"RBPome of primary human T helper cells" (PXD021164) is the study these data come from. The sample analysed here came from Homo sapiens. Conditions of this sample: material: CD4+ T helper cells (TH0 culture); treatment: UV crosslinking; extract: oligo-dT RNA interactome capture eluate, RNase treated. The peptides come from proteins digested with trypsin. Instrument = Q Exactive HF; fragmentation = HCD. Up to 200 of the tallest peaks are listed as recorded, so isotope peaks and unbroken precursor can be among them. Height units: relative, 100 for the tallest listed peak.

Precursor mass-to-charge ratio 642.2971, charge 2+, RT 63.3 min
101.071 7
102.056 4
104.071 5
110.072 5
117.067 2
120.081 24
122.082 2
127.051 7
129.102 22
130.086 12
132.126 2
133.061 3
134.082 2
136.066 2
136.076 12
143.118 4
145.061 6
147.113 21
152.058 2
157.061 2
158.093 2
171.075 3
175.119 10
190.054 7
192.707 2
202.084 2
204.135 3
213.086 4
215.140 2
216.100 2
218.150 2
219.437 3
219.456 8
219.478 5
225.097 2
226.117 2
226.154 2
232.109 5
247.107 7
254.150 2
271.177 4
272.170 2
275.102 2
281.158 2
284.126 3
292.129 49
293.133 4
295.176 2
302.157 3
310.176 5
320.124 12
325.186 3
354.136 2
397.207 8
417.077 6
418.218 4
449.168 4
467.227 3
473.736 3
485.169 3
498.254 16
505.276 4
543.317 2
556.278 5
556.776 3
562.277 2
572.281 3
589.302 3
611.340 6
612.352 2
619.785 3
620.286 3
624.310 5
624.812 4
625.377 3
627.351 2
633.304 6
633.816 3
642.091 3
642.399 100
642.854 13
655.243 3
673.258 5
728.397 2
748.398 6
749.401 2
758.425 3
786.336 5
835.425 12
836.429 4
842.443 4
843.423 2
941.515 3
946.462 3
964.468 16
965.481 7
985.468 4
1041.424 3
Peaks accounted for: 102.06 -> imm. E, 110.07 -> imm. H, 120.08 -> imm. F, 129.10 -> y1-H2O, 130.09 -> y1-NH3, 136.08 -> imm. Y, 145.06 -> a1, 147.11 -> y1, 215.14 -> internal-IT, 225.10 -> internal-SH, 292.13 -> a2, 293.13 -> a2 13C, 310.18 -> y2, 320.12 -> b2, 397.21 -> y3, 418.22 -> y7²⁺, 449.17 -> b3, 467.23 -> internal-ESHI, 473.74 -> y8-H2O²⁺, 498.25 -> y4, 556.28 -> y9²⁺, 556.78 -> y9²⁺ 13C, 611.34 -> y5, 655.24 -> b5-H2O, 673.26 -> b5, 748.40 -> y6, 749.40 -> y6 13C, 786.34 -> b6, 835.43 -> y7, 836.43 -> y7 13C, 946.46 -> y8-H2O, 964.47 -> y8
Peptide candidates:
1) (+57.02)-DFESHITSYK	moderate
2) D(+57.02)FESHITSYK	very weak
These differ only in where the modification sits.